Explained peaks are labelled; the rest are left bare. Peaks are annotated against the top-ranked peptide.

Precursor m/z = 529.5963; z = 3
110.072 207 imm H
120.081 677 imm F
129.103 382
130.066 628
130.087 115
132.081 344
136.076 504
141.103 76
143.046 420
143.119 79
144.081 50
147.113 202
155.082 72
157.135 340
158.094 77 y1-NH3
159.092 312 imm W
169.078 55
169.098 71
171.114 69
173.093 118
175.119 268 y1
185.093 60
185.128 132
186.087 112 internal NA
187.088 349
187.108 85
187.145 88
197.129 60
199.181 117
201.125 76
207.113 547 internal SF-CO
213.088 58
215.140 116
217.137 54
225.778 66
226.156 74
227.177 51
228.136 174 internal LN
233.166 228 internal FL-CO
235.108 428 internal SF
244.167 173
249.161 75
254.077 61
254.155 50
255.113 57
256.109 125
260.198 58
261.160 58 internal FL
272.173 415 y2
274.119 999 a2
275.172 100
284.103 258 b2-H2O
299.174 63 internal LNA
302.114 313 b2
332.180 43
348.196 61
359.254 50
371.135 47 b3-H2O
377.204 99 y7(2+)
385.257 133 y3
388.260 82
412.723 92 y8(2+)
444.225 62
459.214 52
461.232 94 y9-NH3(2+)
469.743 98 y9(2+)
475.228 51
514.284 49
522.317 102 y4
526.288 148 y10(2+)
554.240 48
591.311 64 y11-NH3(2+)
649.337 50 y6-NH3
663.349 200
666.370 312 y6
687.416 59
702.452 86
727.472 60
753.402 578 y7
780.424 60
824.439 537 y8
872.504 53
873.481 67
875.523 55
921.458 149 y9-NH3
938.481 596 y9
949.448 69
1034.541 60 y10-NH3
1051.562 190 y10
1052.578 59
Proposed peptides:
1) DWSFLNASGSHLPR	99%
Molecular formula: C71H103N21O21; Bonds covered: 10 of 13; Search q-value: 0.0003

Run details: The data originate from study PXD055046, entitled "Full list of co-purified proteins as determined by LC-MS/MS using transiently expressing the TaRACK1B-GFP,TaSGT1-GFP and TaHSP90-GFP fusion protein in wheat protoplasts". In terms of species, the sample is from Triticum aestivum. The sample: material: protoplasts; genotype: transient expression of TaSGT1-GFP; treatment: bait TaSGT1-GFP; time: 16 h after transfection; extract: immunoprecipitation eluate. Digestion: trypsin. Ions fragmented via HCD.